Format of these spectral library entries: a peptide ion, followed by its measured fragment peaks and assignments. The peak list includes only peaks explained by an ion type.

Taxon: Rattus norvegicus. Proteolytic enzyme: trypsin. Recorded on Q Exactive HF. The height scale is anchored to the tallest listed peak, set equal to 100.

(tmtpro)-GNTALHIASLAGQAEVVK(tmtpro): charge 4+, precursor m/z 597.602
110.071 28 imm(H), 183.113 3 internal SL-H2O
186.087 15 internal GQ, 201.087 12 internal AE
201.123 7 internal SL, 257.124 5 internal AGQ
305.214 6 tag ion, 451.319 100 y(1)
550.388 91 y(2), 576.326 59 b(9)-H2O(2+)
593.342 10 precursor-NH3(4+), 648.363 11 b(4)
649.456 30 y(3), 760.490 3 y(4)-H2O
761.446 41 b(5), 778.497 12 y(4)
849.535 4 y(5), 870.510 8 a(6)
898.505 71 b(6), 1011.589 50 b(7)
1082.626 65 b(8), 1141.663 5 a(9)
1169.658 76 b(9), 1264.731 88 b(10)-H2O
1282.743 23 b(10), 1353.780 82 b(11)
1410.801 52 b(12), 1538.859 42 b(13)
1609.894 15 b(14), 1738.936 20 b(15)
Estimated confidence: 0.99